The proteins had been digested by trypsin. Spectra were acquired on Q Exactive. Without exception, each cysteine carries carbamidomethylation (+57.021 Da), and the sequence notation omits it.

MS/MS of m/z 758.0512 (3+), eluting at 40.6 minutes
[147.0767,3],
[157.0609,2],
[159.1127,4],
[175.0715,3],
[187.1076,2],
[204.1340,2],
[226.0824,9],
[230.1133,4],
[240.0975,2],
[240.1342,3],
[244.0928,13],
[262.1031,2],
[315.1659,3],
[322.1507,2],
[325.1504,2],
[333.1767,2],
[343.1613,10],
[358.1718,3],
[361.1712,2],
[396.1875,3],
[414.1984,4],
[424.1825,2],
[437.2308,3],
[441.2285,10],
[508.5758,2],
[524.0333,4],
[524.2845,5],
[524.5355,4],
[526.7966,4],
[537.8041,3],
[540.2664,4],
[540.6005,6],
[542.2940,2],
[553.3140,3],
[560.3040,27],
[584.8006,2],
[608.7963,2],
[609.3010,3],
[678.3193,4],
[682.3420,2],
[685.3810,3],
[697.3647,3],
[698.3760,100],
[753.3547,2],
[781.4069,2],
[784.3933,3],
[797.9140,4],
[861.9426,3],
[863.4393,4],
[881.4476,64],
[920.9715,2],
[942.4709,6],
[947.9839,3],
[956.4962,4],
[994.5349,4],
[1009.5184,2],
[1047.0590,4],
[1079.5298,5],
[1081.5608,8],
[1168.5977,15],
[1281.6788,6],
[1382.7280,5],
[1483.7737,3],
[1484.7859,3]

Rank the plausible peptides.
SSSVATQQTTLSSIPSHPSTAGK
Confidence: 99%

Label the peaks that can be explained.
147.0767 a2, 157.0609 b2-H2O, 175.0715 b2, 187.1076 y2-NH3, 204.1340 y2, 230.1133 internal TQ, 244.0928 b3-H2O, 262.1031 b3, 322.1507 internal PSH, 333.1767 a4, 343.1613 b4-H2O, 358.1718 internal TQQ, 361.1712 b4, 414.1984 b5-H2O, 441.2285 y9++, 542.2940 y6-H2O, 560.3040 y6, 584.8006 y12++, 697.3647 y7, 784.3933 y8, 797.9140 y16-NH3++, 861.9426 y17-NH3++, 863.4393 y9-H2O, 881.4476 y9, 920.9715 y18++, 947.9839 y19-NH3++, 956.4962 y19++, 994.5349 y10, 1081.5608 y11, 1168.5977 y12, 1281.6788 y13, 1382.7280 y14, 1483.7737 y15, 1484.7859 y15 iso1